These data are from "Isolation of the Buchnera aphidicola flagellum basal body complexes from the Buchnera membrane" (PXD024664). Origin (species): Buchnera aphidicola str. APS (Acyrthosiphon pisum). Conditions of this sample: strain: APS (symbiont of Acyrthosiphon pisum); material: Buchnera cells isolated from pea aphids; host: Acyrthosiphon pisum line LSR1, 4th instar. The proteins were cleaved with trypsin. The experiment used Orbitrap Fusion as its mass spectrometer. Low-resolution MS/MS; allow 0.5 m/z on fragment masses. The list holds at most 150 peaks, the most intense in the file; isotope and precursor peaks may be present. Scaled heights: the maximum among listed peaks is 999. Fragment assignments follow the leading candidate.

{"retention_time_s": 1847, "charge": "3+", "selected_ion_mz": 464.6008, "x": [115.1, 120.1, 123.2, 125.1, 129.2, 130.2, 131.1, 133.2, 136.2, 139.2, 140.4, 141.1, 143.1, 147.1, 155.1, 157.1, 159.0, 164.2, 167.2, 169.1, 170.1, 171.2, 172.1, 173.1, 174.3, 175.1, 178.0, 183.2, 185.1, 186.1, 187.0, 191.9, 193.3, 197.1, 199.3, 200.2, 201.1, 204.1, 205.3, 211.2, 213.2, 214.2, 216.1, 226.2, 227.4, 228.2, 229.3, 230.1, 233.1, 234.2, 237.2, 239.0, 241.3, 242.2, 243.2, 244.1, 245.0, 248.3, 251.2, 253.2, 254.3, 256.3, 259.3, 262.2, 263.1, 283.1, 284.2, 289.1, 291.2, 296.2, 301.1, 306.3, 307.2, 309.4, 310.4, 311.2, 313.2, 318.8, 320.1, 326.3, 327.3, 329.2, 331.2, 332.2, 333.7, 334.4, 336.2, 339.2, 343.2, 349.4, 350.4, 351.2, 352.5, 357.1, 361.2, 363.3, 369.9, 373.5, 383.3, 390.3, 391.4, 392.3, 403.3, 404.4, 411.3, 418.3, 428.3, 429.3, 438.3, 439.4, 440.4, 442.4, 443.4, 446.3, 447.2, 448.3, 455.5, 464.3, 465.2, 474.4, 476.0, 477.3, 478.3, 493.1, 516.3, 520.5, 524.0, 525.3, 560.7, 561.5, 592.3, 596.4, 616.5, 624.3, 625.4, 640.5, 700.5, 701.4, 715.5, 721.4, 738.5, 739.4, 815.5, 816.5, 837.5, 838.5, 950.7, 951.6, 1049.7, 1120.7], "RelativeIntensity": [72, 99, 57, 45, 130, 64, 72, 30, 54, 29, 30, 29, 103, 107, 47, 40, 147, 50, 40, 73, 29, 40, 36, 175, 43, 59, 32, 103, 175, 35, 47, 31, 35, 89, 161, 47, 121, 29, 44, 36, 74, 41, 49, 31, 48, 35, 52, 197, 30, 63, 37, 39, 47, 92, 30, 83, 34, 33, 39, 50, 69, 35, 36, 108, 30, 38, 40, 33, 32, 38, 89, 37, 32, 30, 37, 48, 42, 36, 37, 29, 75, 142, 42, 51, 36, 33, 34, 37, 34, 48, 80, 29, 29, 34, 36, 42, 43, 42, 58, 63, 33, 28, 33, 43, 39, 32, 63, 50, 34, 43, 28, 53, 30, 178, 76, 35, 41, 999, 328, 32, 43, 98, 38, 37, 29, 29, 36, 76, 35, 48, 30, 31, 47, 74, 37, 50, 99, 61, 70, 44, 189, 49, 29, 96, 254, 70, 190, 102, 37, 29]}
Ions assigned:
  147.1 y1
  262.2 y2
  390.3 y3
  477.3 y4
  624.3 y5
  738.5 y6
  369.9 y6²⁺
  837.5 y7
  950.7 y8
  476.0 y8²⁺
  1049.7 y9
  525.3 y9²⁺
  1120.7 y10
  596.4 y11²⁺
  201.1 b2
  343.2 b4
  442.4 b5
  129.2 y1-H2O
  183.2 b2-H2O
  173.1 a2
  244.1 a3
  120.1 imm(F)
  478.3 y4 iso1
  625.4 y5 iso1
  739.4 y6 iso1
  838.5 y7 iso1
  951.6 y8 iso1
Best hit: LSAAVIVNFSKDK
Certainty: 0.99
Mods: none
Precursor mass error: -1.0 ppm
Matched intensity: 25%
Cleavages seen: 11 of 12
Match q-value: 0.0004
From protein: Flagellar M-ring protein (fliF, P57175)